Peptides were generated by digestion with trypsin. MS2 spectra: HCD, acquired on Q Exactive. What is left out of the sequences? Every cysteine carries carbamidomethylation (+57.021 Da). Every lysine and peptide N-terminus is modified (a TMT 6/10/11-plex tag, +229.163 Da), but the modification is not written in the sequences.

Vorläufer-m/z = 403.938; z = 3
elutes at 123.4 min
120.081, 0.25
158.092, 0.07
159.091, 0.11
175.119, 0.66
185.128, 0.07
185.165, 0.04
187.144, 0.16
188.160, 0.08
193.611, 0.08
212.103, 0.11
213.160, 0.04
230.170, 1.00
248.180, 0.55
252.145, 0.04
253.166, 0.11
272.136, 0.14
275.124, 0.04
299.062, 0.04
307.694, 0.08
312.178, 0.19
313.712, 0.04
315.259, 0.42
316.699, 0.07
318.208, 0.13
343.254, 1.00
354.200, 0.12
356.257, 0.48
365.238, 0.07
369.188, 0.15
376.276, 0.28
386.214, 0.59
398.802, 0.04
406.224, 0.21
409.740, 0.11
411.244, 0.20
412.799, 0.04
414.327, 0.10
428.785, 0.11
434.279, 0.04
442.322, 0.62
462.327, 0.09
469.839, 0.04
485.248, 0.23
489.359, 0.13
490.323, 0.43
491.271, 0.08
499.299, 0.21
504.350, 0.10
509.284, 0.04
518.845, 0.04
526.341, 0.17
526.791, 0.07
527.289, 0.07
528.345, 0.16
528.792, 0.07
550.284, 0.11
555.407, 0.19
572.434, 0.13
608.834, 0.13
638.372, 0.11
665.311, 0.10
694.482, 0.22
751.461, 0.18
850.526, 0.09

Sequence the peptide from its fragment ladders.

The precursor at m/z 403.938 with charge 3+ has a neutral mass of 1208.792 Da.

Beginning at water plus a proton (19.018), read the y ions from the C-terminus:
y1 175.119: +156.101 = R
y3 386.214: +211.095 = a gap that may be N + P (this step gives no order)
y4 499.299: +113.085 = L/I
Spacing between the final y ion and MH+: 710.50 = residues left unassigned

b series, read from the N-terminus, starting from a proton (1.007):
b1 343.254: +342.247 = L/I with the terminal +229.16
b2 442.322: +99.068 = V
b3 555.407: +113.085 = L/I

The complement of y 499.299 lies 156.10 from b 555.407: R

Sequence with mass gaps: LVLRL<211.095>R. Each L may be isoleucine.

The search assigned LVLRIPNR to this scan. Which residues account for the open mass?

- PN: calculated 211.096, observed 211.095
Total: 1208.792 Da calculated, 1208.792 Da from the precursor.

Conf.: 99%
Fragment matches:
230.17 intact tag
343.25 b1
175.12 y1
442.32 b2
386.21 y3
356.26 b4++
315.26 a1
694.48 b4-NH3
499.30 y4
555.41 b3
751.46 y6-NH3
369.19 y3-NH3
272.14 y2-NH3
212.10 int PN
638.37 y5-NH3
414.33 a2
850.53 y7-NH3
193.61 y3++
158.09 y1-NH3
213.16 int VL
434.28 y7++
412.80 b5++
185.17 int VL-CO